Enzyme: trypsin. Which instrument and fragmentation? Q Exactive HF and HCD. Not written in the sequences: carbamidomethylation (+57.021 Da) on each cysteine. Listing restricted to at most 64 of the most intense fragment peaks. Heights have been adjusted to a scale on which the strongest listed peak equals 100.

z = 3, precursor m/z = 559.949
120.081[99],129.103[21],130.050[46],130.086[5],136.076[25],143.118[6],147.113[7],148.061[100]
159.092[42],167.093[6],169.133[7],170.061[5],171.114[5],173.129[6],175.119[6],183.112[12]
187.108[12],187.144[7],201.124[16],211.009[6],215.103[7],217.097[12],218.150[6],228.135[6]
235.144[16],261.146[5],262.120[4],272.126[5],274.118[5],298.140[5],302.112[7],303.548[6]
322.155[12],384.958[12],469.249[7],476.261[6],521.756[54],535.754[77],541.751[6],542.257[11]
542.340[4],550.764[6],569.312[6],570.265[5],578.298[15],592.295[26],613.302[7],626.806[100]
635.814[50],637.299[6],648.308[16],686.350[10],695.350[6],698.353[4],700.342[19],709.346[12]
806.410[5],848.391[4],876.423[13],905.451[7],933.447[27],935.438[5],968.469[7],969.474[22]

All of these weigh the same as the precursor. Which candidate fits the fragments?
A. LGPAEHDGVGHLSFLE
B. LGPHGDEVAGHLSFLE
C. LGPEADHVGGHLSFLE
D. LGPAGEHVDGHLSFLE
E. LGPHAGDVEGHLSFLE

E = LGPHAGDVEGHLSFLE. b and y ions matched: 9 for A, 10 for B, 9 for C, 9 for D and 12 for E.

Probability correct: 99%
Peak assignments: 626.806 -> b13-H2O++ | 148.061 -> y1 | 120.081 -> F immonium | 535.754 -> b11++ | 635.814 -> b13++ | 130.050 -> y1-H2O | 933.447 -> b10 | 592.295 -> b12++ | 700.342 -> b14-H2O++ | 201.124 -> internal LS | 648.308 -> b7 | 876.423 -> b9 | 187.108 -> internal DV-CO | 709.346 -> b14++ | 183.112 -> internal LS-H2O | 215.103 -> internal DV | 905.451 -> a10 | 143.118 -> a2 | 476.261 -> b5 | 173.129 -> internal LS-CO | 637.299 -> y12++ | 171.114 -> b2 | 272.126 -> internal GDV | 261.146 -> y2